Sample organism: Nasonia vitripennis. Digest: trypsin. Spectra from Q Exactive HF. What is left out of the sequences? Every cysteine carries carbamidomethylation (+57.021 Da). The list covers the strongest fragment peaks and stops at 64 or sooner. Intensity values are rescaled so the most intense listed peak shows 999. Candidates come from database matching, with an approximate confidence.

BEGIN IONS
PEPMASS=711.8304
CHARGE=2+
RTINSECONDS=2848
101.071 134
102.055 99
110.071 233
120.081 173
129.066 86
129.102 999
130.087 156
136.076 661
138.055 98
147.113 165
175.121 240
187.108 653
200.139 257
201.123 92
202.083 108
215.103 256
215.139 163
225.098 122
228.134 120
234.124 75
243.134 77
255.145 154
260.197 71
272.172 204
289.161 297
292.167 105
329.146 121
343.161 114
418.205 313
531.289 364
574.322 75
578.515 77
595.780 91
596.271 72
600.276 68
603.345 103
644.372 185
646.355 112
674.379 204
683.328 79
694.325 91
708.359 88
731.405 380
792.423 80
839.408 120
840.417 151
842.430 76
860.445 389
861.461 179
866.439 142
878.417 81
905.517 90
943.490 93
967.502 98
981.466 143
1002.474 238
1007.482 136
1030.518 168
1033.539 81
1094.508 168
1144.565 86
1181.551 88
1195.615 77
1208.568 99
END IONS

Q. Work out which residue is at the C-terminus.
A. R (arginine).

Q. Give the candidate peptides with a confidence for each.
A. DVNSM(ox)ESLLENR (prob. 99%)

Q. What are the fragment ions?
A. 187.108 -> a2 | 860.445 -> y7 | 731.405 -> y6 | 531.289 -> y4 | 418.205 -> y3 | 289.161 -> y2 | 215.103 -> b2 | 175.121 -> y1 | 644.372 -> y5 | 1094.508 -> y9 | 1030.518 -> y9-CH4SO | 1007.482 -> y8 | 329.146 -> b3 | 1208.568 -> y10 | 102.055 -> E immonium | 943.490 -> y8-CH4SO | 595.780 -> y10-H2O^2+ | 1144.565 -> y10-CH4SO | 842.430 -> y7-H2O | 596.271 -> y10-NH3^2+

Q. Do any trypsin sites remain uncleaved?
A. None were missed.

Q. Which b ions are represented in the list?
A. b2 and b3.

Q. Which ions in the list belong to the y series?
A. y1, y2, y3, y4, y5, y6, y7, y8, y9 and y10.